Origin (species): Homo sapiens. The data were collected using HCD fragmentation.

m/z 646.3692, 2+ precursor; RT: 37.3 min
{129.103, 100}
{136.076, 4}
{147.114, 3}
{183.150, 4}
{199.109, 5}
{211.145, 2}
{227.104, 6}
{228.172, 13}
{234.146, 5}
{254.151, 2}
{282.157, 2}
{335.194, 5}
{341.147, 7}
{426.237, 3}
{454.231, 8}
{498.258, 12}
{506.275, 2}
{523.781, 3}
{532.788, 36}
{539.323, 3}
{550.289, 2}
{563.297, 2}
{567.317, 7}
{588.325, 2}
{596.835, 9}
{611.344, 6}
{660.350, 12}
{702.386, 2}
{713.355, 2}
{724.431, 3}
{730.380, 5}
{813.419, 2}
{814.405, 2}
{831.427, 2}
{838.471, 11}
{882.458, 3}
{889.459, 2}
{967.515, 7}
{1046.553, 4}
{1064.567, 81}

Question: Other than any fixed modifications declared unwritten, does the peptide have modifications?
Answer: No reportable modification.

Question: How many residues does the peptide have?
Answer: 11 residues in total.

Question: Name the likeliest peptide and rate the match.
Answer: VKPENLLYTSK (confidence 99%)

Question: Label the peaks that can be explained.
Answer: 129.103 = y1-H2O, 1064.567 = y9, 532.788 = y9^2, 228.172 = b2, 498.258 = y4, 838.471 = y7, 596.835 = y10^2, 454.231 = int PENL, 341.147 = int PEN, 967.515 = y8, 567.317 = int PENLL, 611.344 = y5, 227.104 = int PE, 335.194 = y3, 730.380 = int PENLLY, 199.109 = int PE-CO, 234.146 = y2, 1046.553 = y9-H2O, 136.076 = immonium Y, 724.431 = y6, 523.781 = y9-H2O^2, 147.114 = y1, 588.325 = y10-NH3^2, 211.145 = b2-NH3

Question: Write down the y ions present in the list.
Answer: y1, y2, y3, y4, y5, y6, y7, y8, y9 and y10.

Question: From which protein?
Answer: MAP kinase-activated protein kinase 2 (MAPKAPK2, P49137), residues 187 to 197; it is shared, with other genes numbering 1.

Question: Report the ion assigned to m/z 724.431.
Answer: m/z 724.431 is assigned as y6, that is, the last 6 residues (LLYTSK), charge 1+.

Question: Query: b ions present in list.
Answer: b2.